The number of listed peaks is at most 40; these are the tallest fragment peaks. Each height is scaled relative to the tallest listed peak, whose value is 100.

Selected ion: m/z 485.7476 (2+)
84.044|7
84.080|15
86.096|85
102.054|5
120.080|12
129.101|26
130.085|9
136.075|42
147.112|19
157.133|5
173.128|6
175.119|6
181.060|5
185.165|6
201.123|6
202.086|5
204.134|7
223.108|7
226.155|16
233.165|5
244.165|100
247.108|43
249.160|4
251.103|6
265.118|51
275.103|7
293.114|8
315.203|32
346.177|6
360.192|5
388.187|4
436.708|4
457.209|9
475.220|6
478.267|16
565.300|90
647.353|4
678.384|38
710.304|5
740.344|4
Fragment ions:
- 147.112: y1 +K
- 244.165: y2 +P
- 315.203: y3 +A
- 478.267: y4 +Y
- 565.300: y5 +S
- 678.384: y6 +I
- 293.114: b2 +EY
- 129.101: y1-18
- 130.085: y1-17
- 226.155: y2-18
- 275.103: b2-18
- 388.187: b3-18
- 475.220: b4-18
- 102.054: a1
- 265.118: a2
- 173.128: IS-28 internal
- 201.123: IS internal
- 223.108: SY-28 internal
- 251.103: SY internal
- 84.044: Imm-E-18
- 84.080: Imm-K-17
- 86.096: Imm-L/I
- 136.075: Imm-Y
Interpretation: EYISYAPK (0.99)
Elemental formula: C46H67N9O14
Calculated monoisotopic mass: 969.4807 Da
Precursor error: -0.1 ppm
Source protein: Peptide deformylase (KIW84_077053, A0A9D4VZQ5)
Protein positions: 138-145
Organism: Pisum sativum
Residues whose order the peaks leave open: E1-Y2

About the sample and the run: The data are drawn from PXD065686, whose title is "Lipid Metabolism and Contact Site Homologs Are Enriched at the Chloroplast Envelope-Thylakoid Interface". Organism: Lathyrus oleraceus. Recorded for this sample: material: chloroplast membrane fraction; extract: sucrose gradient membrane fraction, in-gel tryptic digest. Digestion enzyme: trypsin. MS used: Orbitrap Eclipse.